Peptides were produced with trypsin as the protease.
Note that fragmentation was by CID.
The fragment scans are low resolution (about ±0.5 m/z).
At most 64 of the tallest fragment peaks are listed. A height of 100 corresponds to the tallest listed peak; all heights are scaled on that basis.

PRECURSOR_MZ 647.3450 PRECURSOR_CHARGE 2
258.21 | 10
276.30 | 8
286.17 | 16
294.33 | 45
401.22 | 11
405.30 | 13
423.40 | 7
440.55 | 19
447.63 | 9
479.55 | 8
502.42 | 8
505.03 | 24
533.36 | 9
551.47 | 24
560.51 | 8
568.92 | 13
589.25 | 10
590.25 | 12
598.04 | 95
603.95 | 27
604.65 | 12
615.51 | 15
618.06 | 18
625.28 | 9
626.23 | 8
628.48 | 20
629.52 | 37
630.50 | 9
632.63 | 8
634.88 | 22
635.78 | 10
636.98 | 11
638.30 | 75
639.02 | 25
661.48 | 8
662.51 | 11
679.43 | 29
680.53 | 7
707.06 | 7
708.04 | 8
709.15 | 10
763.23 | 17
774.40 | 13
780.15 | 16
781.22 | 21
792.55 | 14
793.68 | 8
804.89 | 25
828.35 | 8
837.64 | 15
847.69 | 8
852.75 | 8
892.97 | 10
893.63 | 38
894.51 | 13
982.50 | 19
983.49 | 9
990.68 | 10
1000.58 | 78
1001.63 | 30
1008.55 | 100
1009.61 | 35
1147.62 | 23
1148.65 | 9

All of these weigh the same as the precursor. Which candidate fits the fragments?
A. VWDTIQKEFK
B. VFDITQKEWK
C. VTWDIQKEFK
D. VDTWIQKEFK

It is A, VWDTIQKEFK.

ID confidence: 99%
What each peak is:
| m/z | ion |
|---|---|
| 258.21 | a2+ |
| 276.30 | y2-H2O+ |
| 286.17 | b2+ |
| 294.33 | y2+ |
| 401.22 | b3+ |
| 405.30 | y3-H2O+ |
| 423.40 | y3+ |
| 502.42 | b4+ |
| 505.03 | y8++ |
| 533.36 | y4-H2O+ |
| 551.47 | y4+ |
| 598.04 | y9++ |
| 615.51 | b5+ |
| 638.30 | parent-H2O++ |
| 679.43 | y5+ |
| 680.53 | y5+ M+1 |
| 792.55 | y6+ |
| 793.68 | y6+ M+1 |
| 893.63 | y7+ |
| 894.51 | y7+ M+1 |
| 982.50 | b8-H2O+ |
| 983.49 | b8-H2O+ M+1 |
| 1000.58 | b8+ |
| 1001.63 | b8+ M+1 |
| 1008.55 | y8+ |
| 1009.61 | y8+ M+1 |
| 1147.62 | b9+ |
| 1148.65 | b9+ M+1 |